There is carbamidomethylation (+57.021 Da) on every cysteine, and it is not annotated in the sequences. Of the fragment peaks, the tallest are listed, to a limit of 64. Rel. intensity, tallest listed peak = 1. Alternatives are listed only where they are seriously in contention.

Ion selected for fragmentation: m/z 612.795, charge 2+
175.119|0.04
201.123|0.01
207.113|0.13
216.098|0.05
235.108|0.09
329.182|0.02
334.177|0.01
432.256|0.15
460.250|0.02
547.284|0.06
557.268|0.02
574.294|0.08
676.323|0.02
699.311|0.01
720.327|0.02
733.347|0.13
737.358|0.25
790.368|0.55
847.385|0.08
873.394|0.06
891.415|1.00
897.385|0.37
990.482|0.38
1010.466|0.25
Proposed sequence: SFVTGGEDGTVR 0.99
PTMs: none; Formula: C51H81N15O20; Explained intensity: 68%; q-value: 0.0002; Source protein: Eukaryotic translation initiation factor 3 subunit I (PPAR00522_LOCUS12993, A0A7S0V0Y0); Residues: 307-318; Order not fixed by the main ion series: S1-F2, G9-V11
Peak labels:
- 175.119: y1
- 201.123: int. VT
- 207.113: a2
- 235.108: b2
- 334.177: b3
- 432.256: y4
- 547.284: y5
- 676.323: y6
- 733.347: y7
- 790.368: y8
- 891.415: y9
- 990.482: y10
Further peaks fit a co-eluting peptide: TNLCYNAVDR, charge 2, m/z 613.29; its peaks: b2 216.098, b3 329.182, y4 460.250, y5 574.294, y6 737.358, y7 897.385, y8 1010.466

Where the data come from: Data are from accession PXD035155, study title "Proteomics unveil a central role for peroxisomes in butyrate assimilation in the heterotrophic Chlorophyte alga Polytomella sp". Taxon: Polytomella sp. SAG 198.80. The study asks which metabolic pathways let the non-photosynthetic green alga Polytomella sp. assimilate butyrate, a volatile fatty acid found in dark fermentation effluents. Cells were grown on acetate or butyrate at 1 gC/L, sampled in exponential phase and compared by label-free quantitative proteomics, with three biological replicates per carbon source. The sample: strain: SAG 198.80; material: cells; medium: HAP medium with acetate (1 gC/L); time: exponential growth phase. Proteolytic enzyme: trypsin. Measurements were performed with Q Exactive HF as the instrument.